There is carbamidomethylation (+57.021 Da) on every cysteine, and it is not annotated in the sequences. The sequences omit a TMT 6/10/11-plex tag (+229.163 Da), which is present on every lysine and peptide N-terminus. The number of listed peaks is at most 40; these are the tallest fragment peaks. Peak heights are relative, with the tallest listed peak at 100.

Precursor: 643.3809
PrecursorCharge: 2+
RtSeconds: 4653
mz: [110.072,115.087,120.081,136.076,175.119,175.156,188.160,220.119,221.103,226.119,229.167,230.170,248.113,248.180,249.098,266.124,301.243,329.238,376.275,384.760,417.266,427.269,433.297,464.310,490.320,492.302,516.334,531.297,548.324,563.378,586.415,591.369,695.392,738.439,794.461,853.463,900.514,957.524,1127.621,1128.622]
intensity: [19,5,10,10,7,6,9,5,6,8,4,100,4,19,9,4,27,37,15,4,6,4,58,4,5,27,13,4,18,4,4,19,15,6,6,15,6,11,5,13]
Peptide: VYVFN[Deamidated]GK
Reliability: almost certain
Explained intensity: 70%
Source protein: Phosphatidylinositol-glycan-specific phospholipase D (GPLD1, P80109)
Protein's organism: Bos taurus
Measured neutral mass: 1284.747 Da
Labelled peaks:
120.081 F immonium
136.076 Y immonium
230.170 intact tag
301.243 a1
329.238 b1
376.275 y1
433.297 y2
464.310 a2
492.302 b2
531.297 y3-NH3
548.324 y3
563.378 a3
591.369 b3
695.392 y4
738.439 b4
794.461 y5
853.463 b5
957.524 y6

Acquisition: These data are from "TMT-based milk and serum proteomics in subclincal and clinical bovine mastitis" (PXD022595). Origin (species): Bos taurus. The protease here was trypsin. These spectra were measured on Q Exactive.